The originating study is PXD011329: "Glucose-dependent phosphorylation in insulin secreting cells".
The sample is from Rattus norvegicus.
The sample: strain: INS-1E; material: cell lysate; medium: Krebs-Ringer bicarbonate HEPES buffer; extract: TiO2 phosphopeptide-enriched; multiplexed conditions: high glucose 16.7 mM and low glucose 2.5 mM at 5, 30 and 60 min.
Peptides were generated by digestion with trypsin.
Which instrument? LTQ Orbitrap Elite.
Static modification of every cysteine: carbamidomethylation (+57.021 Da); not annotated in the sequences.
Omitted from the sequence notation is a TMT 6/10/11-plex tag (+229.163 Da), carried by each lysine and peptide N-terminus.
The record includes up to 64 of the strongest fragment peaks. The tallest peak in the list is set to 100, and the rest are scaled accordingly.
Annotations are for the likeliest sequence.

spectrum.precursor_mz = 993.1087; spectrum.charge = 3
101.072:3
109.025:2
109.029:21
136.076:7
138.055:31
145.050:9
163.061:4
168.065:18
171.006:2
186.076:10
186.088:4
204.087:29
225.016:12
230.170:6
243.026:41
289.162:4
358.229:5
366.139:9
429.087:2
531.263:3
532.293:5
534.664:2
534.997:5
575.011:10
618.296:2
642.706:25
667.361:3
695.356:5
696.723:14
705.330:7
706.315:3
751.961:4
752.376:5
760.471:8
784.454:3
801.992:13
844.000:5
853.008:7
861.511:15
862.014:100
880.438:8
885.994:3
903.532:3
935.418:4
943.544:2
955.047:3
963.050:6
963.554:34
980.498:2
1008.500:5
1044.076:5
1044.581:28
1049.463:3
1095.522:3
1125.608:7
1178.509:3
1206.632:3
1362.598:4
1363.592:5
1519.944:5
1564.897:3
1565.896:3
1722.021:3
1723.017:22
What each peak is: Imm-Q = 101.072; Imm-Y = 136.076; cleaved tag = 230.170; y3 = 289.162; b1 = 358.229; y6 = 531.263; b3 = 532.293; y7 = 618.296; a4 = 667.361; b4 = 695.356; y8 = 705.330; b5 = 752.376; b6 = 880.438; y10 = 935.418; a7 = 980.498; b7 = 1008.500; y11 = 1049.463; b8 = 1095.522; y12 = 1178.509; y14 = 1363.592
ID: QSSYGQQSYNNQGQQ[+0.9840]NTESSGGQGGR
ID confidence: 25%
Competing matches: QSSYGQQSYN[+0.9840]NQGQQNTESSGGQGGR - 20%; QSSYGQQSYNN[+0.9840]QGQQNTESSGGQGGR - 15%; QSSYGQQSYNNQGQQN[+0.9840]TESSGGQGGR - 10%; something unlisted - 30%